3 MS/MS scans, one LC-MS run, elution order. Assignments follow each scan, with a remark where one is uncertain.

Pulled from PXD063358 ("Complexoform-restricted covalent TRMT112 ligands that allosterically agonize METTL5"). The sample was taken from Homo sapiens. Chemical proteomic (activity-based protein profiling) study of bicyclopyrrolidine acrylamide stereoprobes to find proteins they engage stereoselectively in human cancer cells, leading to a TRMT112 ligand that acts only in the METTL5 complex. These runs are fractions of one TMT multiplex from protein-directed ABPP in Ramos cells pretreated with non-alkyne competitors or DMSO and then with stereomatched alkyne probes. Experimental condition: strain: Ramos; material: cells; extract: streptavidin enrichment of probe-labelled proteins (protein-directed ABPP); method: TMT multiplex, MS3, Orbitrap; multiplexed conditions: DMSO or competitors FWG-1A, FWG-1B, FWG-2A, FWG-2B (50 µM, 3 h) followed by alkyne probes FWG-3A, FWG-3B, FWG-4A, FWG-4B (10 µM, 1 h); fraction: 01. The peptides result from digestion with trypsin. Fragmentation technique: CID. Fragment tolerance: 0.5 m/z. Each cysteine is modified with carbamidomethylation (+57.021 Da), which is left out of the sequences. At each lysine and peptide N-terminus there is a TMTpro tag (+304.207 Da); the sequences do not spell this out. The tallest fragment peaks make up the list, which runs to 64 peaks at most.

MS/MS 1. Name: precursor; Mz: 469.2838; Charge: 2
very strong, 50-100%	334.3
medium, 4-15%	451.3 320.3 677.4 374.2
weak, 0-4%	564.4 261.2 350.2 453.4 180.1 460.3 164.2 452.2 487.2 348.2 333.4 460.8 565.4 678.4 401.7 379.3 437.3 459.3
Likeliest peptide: unidentified
Neutral mass: 936.553 Da

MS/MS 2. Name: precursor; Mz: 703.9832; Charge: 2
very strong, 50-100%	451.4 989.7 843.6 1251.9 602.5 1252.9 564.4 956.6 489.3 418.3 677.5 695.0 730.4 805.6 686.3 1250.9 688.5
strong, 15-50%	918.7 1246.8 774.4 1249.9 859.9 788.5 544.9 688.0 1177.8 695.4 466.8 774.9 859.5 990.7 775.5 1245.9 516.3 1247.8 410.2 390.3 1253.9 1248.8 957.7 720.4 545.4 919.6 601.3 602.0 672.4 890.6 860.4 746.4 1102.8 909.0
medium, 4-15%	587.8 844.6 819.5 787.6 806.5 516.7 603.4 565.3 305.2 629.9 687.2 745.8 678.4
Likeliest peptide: LAIQLLK
Match probability: 55%
Could also be: LALQIIK 30%
Neutral mass: 1405.952 Da
Peaks accounted for, taking the likeliest candidate:
mz,ion
390.3,a1
418.3,b1
451.4,y1
489.3,b2
564.4,y2
565.3,y2 M+1
602.5,b3
603.4,b3 M+1
677.5,y3
678.4,y3 M+1
695.0,prec-H2O++
730.4,b4
787.6,y4-H2O
805.6,y4
806.5,y4 M+1
843.6,b5
844.6,b5 M+1
918.7,y5
919.6,y5 M+1
956.6,b6
957.7,b6 M+1
989.7,y6
990.7,y6 M+1

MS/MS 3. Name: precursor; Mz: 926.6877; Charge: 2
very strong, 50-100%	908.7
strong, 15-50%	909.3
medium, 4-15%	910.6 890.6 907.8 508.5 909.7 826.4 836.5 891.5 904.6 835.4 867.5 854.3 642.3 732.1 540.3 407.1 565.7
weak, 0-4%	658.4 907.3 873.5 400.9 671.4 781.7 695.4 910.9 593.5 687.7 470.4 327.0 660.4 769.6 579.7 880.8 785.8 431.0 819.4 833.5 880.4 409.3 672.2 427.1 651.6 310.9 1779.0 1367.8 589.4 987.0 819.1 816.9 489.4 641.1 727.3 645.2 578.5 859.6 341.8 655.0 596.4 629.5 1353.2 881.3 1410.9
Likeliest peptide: unidentified
Neutral mass: 1851.361 Da